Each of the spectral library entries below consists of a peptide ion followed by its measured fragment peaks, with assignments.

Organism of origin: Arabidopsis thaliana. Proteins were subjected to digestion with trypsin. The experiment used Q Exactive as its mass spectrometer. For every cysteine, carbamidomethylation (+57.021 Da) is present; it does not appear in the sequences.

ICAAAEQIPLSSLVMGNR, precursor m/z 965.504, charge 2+
120.082 13
129.103 6
130.087 3
131.119 2
136.076 5
147.114 4
175.120 6 y1
183.113 4
185.167 6 internal-LV-CO
212.104 8
213.160 2 internal-LV
228.135 2
240.099 2
254.151 8
274.125 7 b2
291.168 4
301.129 2
303.114 10 internal-CAA
313.115 2
329.147 3 internal-AEQ
345.161 10 b3
346.185 4 y3
359.174 6
374.151 11 internal-CAAA
416.198 5 b4
442.225 2
459.240 4 a5
471.230 2
477.226 7 y4
487.237 2 b5
503.195 4
527.227 2
576.294 2 y5
580.128 9
584.311 2
616.280 5 b6
631.248 4
689.379 2 y6
744.336 10 b7
776.406 2 y7
780.249 3
857.424 5 b8
863.434 4 y8
1007.378 4
1008.379 4
1023.331 5
1024.325 6
1056.561 2 y10-NH3
1073.584 100 y10
1125.341 3
1181.410 2
1186.671 16 y11
1297.713 2 y12-NH3
1314.733 10 y12
1315.715 7
1353.452 4
1354.446 4
1443.774 11 y13
1444.759 9
1514.813 9 y14
1516.799 2
1585.825 4 y15
1656.867 4 y16
1657.892 3
Confidence: firm

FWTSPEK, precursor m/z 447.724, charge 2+
120.082 100 imm. F
129.103 19 y1-H2O
130.066 19
130.087 10 y1-NH3
132.082 11
136.066 2
136.077 35
147.093 9
147.113 19 y1
149.045 2
157.098 5 internal-SP-CO
158.094 2
159.092 17 imm. W
170.060 1
171.077 1
173.129 1
175.088 70
175.119 11
181.098 7
183.150 2
185.093 4 internal-SP
187.088 12
199.109 5 internal-PE-CO
199.180 2
207.114 2
211.144 1
227.104 20 internal-PE
240.136 1
258.147 7 y2-H2O
276.158 9 y2
289.134 2
306.162 35 a2
314.135 2 internal-SPE
322.191 1
334.155 10 b2
337.190 2
343.018 2
355.199 8 y3-H2O
359.029 5
361.029 21
362.027 6
365.675 2 y6-NH3^2
373.210 77 y3
389.243 1
392.712 1
401.716 2
435.269 2
442.229 5 y4-H2O
460.241 20 y4
499.252 4
543.278 5 y5-H2O
557.347 2
557.840 2
561.291 53 y5
564.316 6
572.255 1
600.301 1
651.336 2
665.366 8
666.361 2
729.361 2 y6-H2O
747.371 23 y6
802.420 2
917.444 2
Confidence: firm

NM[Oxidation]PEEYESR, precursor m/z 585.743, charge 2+
120.081 21
127.088 7
129.103 100
130.087 31
136.076 34 imm. Y
147.113 34
155.082 7
155.118 8
158.093 7 y1-NH3
169.061 10
170.094 24
171.078 8
175.120 57 y1
181.062 54
182.069 6
183.113 7
186.088 10
186.124 6
189.088 8
195.077 12
199.074 6
199.109 24
201.124 6
204.135 8
209.094 7
223.110 6
227.103 38
231.125 25
237.134 9
239.114 7
240.135 18
258.146 26
262.086 21 b2
262.152 19 y2
280.165 7
283.142 7
286.142 8
298.143 6
323.175 9
326.148 8
328.151 49
341.183 22
356.195 11
359.193 60
455.202 7 y7^2
457.189 8
521.743 28
554.259 8 y4
557.292 7
567.275 30
568.272 33
569.268 6
648.275 6
683.301 18 y5
684.295 6
719.315 8
806.349 30
812.347 7 y6
875.418 7
905.421 41
906.413 22
909.399 89 y7
911.387 7
1042.470 20
Confidence: firm